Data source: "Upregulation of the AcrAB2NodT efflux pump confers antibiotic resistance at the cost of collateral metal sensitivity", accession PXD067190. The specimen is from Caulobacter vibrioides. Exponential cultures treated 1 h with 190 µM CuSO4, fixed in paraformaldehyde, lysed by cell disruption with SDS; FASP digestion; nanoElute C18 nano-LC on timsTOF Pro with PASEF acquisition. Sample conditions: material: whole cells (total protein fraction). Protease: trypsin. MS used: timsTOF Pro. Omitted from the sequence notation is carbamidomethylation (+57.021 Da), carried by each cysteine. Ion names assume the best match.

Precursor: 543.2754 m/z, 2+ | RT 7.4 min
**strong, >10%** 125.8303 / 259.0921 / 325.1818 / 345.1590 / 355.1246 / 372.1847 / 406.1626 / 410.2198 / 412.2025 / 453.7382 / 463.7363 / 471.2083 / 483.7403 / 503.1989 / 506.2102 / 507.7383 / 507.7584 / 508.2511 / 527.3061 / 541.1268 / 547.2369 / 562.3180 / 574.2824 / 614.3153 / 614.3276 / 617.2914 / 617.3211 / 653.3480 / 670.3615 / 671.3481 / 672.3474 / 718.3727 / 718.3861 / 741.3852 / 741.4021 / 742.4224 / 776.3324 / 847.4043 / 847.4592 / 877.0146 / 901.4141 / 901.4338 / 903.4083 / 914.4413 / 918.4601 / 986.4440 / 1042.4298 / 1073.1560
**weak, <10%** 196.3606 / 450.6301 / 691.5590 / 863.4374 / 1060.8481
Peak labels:
mz,ion
345.16,b3
507.76,y10^2+
670.36,y7
741.39,y8
901.41,y9
Likeliest peptide: ALCAGSGPQPK
Certainty: 0.90
Molecular formula: C45H76N14O15S
Theoretical neutral mass: 1084.5335 Da
Mass error: +2.5 ppm
Bond coverage: 4 of 10
Protein's organism: Caulobacter vibrioides